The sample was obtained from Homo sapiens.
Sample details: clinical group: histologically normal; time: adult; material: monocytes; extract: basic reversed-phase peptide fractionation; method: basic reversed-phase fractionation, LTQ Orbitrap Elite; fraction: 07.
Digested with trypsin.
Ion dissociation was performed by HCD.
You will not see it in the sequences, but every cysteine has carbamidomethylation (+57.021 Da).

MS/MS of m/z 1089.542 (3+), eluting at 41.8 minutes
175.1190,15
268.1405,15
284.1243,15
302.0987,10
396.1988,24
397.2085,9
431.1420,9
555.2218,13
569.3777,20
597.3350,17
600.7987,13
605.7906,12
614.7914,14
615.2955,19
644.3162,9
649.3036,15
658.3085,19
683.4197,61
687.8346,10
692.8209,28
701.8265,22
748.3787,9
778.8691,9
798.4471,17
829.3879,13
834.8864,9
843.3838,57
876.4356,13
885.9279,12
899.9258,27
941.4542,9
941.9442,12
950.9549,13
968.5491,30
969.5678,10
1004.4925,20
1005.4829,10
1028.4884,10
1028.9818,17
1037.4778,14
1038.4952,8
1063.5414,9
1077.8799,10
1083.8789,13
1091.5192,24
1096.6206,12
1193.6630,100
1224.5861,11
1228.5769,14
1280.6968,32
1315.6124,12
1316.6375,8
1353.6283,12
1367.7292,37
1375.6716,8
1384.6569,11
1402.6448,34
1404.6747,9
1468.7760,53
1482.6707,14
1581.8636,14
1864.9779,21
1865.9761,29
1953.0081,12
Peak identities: 175.12: y1, 268.14: b2, 284.12: internal PGE, 396.20: b3, 397.21: internal PGEI, 569.38: y5, 597.34: y11(2+), 605.79: b11-H2O(2+), 614.79: b11(2+), 615.30: b11(2+) isotope, 649.30: b12-H2O(2+), 658.31: b12(2+), 683.42: y6, 692.82: b13-H2O(2+), 701.83: b13(2+), 748.38: b7, 778.87: b15(2+), 798.45: y7, 843.38: b16(2+), 876.44: b8, 899.93: b17(2+), 941.45: b18-H2O(2+), 941.94: b18-NH3(2+), 968.55: y9, 1004.49: b9, 1037.48: b20(2+), 1091.52: b10, 1096.62: y10, 1193.66: y11, 1228.58: b11, 1280.70: y12, 1315.61: b12, 1367.73: y13, 1402.64: b13, 1468.78: y14, 1482.67: b14-NH3, 1581.86: y15, 1864.98: y18, 1865.98: y18 isotope
Possible peptides:
1) [Gln->pyro-Glu]-QRQPPGTQQSHSSPGEITSSPQGLDNPALLR [99%]
Share of listed intensity explained: 77%; Cleavages seen: 21 of 30; Protein's organism: Homo sapiens; Neutral mass: 3265.604 Da; Order taken from the database: Q1-R2, P4-T7, P14-G15, G23-L24, P27-L30